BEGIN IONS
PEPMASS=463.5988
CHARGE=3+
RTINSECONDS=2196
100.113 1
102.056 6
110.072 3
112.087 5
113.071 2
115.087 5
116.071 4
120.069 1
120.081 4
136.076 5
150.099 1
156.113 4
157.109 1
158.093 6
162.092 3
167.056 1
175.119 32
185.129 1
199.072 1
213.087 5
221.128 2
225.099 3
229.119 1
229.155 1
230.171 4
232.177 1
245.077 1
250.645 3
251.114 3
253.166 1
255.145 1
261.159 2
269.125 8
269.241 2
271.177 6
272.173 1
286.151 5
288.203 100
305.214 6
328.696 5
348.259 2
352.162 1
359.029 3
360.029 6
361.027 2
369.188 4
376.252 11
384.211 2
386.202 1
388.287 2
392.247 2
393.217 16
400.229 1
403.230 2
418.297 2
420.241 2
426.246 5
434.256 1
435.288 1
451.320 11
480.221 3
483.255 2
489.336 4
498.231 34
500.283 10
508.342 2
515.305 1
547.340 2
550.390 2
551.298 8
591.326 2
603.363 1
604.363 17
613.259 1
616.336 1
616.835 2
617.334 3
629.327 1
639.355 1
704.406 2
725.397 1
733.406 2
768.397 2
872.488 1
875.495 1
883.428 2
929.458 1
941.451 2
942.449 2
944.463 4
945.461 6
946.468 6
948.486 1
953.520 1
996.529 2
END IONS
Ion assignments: 175.12 = y1, 288.20 = y2, 403.23 = y3, 500.28 = y4, 250.65 = y4^2+, 328.70 = y5^2+, 393.22 = y6^2+, 376.25 = b1, 489.34 = b2, 604.36 = b3, 733.41 = b4, 551.30 = b7^2+, 157.11 = y1-H2O, 158.09 = y1-NH3, 271.18 = y2-NH3, 386.20 = y3-NH3, 483.26 = y4-NH3, 639.36 = y5-NH3, 768.40 = y6-NH3, 384.21 = y6-H2O^2+, 883.43 = y7-NH3, 872.49 = b5-NH3, 348.26 = a1, 213.09 = PD internal, 229.12 = LD internal, 245.08 = DE internal, 286.15 = ER internal, 369.19 = RPD internal, 498.23 = DERP internal, 102.06 = imm(E), 112.09 = imm(R-NH3), 305.21 = cleaved tag
Peptide matches:
1. [TMTpro]-ALDERPDIR [0.99]
Chemical formula: C53[13C]7H102N16[15N]2O19 | Theoretical neutral mass: 1387.7744 Da | Matched intensity: 66% | Bond coverage: 8 of 8

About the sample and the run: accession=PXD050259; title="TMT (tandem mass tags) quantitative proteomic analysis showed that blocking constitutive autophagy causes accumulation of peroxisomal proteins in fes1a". Biological source: Arabidopsis thaliana. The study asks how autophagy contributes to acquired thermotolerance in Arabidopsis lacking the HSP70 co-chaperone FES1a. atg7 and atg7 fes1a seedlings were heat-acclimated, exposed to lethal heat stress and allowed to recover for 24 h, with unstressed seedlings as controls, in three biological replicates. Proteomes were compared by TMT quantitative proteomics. Sample conditions: material: seedlings; medium: MS solid medium. The protease here was trypsin. MS2 spectra: HCD, acquired on Q Exactive HF.